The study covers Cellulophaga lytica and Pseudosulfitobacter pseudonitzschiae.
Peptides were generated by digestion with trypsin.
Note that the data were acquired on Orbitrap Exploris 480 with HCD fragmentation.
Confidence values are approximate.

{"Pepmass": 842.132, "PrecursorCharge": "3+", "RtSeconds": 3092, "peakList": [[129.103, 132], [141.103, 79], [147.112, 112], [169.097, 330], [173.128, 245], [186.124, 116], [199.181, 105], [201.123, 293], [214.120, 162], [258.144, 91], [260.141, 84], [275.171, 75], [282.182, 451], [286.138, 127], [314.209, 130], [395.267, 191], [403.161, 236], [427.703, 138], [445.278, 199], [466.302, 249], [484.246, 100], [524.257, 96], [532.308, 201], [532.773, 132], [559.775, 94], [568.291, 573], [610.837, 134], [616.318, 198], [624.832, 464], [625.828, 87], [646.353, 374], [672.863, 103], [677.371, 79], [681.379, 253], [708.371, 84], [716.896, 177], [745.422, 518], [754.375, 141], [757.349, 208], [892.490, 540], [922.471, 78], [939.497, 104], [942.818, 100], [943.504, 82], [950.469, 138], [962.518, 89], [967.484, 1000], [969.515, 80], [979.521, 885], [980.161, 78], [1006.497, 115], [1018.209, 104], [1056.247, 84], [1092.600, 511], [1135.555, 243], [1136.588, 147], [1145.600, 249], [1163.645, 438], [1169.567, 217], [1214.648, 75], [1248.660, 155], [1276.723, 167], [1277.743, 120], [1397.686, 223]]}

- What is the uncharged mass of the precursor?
  Using (m/z − 1.00728) × 3, the mass is 2523.374 Da.

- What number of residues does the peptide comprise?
  A total of 24 residues.

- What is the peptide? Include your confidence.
  NVDKDNAPIPALLALSFVNSGLQK
Certainty: very strong

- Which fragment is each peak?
  y1-H2O at 129.103, internal-AP-CO at 141.103, y1 at 147.112, internal-AP at 169.097, internal-LS-CO at 173.128, a2 at 186.124, internal-LS at 201.123, b2 at 214.120, y2-NH3 at 258.144, y2 at 275.171, internal-API at 282.182, internal-IPAL at 395.267, b8^2 at 427.703, y4 at 445.278, internal-PALLA at 466.302, b9^2 at 484.246, b10-NH3^2 at 524.257, y5 at 532.308, b10^2 at 532.773, b11-NH3^2 at 559.775, b11^2 at 568.291, b12-NH3^2 at 616.318, b12^2 at 624.832, y6 at 646.353, b13-NH3^2 at 672.863, b13^2 at 681.379, b14-NH3^2 at 708.371, b14^2 at 716.896, y7 at 745.422, b7 at 757.349, y8 at 892.490, b9-NH3 at 950.469, b9 at 967.484, y9 at 979.521, y10 at 1092.600, y11 at 1163.645, b12 at 1248.660, y12 at 1276.723
Likely also present: TWDIYDDVIGAFGGR, 2+, precursor 842.90. Ions: b3 at 403.161, y7 at 677.371, y10 at 1006.497, y11 at 1169.567